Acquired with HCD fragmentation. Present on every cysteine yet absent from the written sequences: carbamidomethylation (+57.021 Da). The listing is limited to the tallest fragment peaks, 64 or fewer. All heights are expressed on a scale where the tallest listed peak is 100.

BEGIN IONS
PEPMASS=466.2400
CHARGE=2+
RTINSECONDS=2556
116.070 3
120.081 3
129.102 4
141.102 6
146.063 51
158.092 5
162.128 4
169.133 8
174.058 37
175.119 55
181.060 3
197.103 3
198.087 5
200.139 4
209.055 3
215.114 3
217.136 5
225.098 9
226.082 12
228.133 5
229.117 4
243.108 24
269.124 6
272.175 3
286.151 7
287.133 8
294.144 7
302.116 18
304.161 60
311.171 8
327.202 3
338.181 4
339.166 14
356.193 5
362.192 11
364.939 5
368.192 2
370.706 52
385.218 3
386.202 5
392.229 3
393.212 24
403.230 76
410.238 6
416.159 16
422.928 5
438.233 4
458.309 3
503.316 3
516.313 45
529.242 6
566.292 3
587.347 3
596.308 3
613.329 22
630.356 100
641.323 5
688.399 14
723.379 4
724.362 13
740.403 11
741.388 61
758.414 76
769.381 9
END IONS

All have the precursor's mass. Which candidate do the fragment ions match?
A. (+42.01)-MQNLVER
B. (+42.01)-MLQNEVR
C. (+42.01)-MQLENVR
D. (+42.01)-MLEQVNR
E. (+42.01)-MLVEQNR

Choice A, (+42.01)-MQNLVER.

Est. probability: 0.90
Ion assignments: y1 (175.119); y2 (304.161); y3 (403.230); y4 (516.313); y5 (630.356); y6 (758.414); b1 (174.058); b2 (302.116); b3 (416.159); b4 (529.242); y1-17 (158.092); y2-18 (286.151); y2-17 (287.133); y3-18 (385.218); y3-17 (386.202); y5-17 (613.329); y6-18 (740.403); y6-17 (741.388); y6-18(2+) (370.706); a1 (146.063); internal NL-28 (200.139); internal QN-28 (215.114); internal NL (228.133); internal VE (229.117); internal QN (243.108); internal NLV (327.202); internal QNL (356.193)